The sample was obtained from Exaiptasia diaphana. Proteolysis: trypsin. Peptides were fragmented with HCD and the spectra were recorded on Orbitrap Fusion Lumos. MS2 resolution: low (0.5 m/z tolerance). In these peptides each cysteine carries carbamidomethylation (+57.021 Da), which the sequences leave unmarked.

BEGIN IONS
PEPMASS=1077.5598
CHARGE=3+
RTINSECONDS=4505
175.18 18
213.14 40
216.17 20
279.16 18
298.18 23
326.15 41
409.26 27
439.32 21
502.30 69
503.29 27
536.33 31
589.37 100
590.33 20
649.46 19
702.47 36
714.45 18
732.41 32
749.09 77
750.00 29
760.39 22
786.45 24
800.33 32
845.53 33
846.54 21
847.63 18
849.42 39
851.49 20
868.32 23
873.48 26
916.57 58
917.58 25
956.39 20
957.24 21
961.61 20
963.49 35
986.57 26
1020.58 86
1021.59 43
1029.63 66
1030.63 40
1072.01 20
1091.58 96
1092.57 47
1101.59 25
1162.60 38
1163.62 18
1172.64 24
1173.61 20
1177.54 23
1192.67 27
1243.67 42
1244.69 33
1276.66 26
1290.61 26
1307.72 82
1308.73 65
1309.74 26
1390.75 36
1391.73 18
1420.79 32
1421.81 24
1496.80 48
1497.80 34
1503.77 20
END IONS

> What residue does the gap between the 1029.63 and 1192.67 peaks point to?
The residue mass of tyrosine (Y) is 163.06, which matches the gap of 163.04.

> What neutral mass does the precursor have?
Multiplying (m/z − 1.00728) by 3 gives a neutral mass of 3229.658 Da.

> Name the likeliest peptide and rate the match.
{"[-17.0265]-QSPLVSHLALYDIVNTPGVAADLSHISTNSK": "very high"}

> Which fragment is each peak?
216.17 -> y2-H2O+, 279.16 -> b3-NH3+, 298.18 -> b6++, 409.26 -> b4+, 536.33 -> y5+, 649.46 -> y6+, 714.45 -> b7-H2O+, 732.41 -> b7+, 749.09 -> y15++, 760.39 -> b14++, 786.45 -> y7+, 845.53 -> b8+, 846.54 -> b8+ M+1, 868.32 -> b16++, 873.48 -> y8+, 916.57 -> b9+ or b17++, 986.57 -> y9+, 1029.63 -> b10+, 1030.63 -> b10+ M+1, 1101.59 -> y10+, 1172.64 -> y11+, 1173.61 -> y11+ M+1, 1192.67 -> b11+, 1243.67 -> y12+, 1244.69 -> y12+ M+1, 1290.61 -> b12-NH3+, 1307.72 -> b12+, 1308.73 -> b12+ M+1, 1420.79 -> b13+, 1421.81 -> b13+ M+1, 1496.80 -> y15+, 1497.80 -> y15+ M+1